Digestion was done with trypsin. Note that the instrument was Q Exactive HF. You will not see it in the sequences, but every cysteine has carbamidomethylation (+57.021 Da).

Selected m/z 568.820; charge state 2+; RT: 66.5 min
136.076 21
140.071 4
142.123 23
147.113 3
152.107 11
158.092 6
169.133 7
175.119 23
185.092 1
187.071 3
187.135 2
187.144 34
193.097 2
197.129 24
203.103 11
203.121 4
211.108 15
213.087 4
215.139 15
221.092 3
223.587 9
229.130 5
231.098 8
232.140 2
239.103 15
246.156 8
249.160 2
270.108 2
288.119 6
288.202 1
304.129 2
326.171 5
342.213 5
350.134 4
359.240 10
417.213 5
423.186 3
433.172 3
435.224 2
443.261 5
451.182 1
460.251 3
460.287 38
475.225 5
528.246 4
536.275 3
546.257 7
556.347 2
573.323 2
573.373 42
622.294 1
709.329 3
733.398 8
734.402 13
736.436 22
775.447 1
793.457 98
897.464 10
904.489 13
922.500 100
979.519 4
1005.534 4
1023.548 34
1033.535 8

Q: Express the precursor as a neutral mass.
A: 1135.625 Da, obtained as 2 × (m/z − 1.00728).

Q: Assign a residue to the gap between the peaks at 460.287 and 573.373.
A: Peak-to-peak difference 113.086; matches leucine or isoleucine (L/I), residue mass 113.084.

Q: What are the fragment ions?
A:
imm Y 136.076
y1-NH3 158.092
y1 175.119
int. EG 187.071
a2 187.144
int. GY-CO 193.097
b2-H2O 197.129
int. TE-CO 203.103
int. TE-H2O 213.087
b2 215.139
int. GY 221.092
y2-NH3 229.130
int. TE 231.098
y2 246.156
int. TEG-H2O 270.108
int. TEG 288.119
b3-H2O 326.171
y3-NH3 342.213
int. EGY 350.134
y3 359.240
int. GYLT 435.224
y4-NH3 443.261
int. TEGY 451.182
y4 460.287
b5-H2O 546.257
y5-NH3 556.347
y5 573.373
y6 736.436
y7-H2O 775.447
y7 793.457
y8-H2O 904.489
y8 922.500
y9-H2O 1005.534
y9 1023.548

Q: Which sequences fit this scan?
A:
1. LTEGYLTLAR	very strong, 99%

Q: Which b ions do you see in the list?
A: b2.

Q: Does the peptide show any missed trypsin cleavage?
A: No site was missed.

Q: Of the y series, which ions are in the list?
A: y1, y2, y3, y4, y5, y6, y7, y8 and y9.

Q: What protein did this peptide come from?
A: 26S proteasome non-ATPase regulatory subunit 2 homolog (KK1_014221, A0A151SVH8), residues 314 to 323.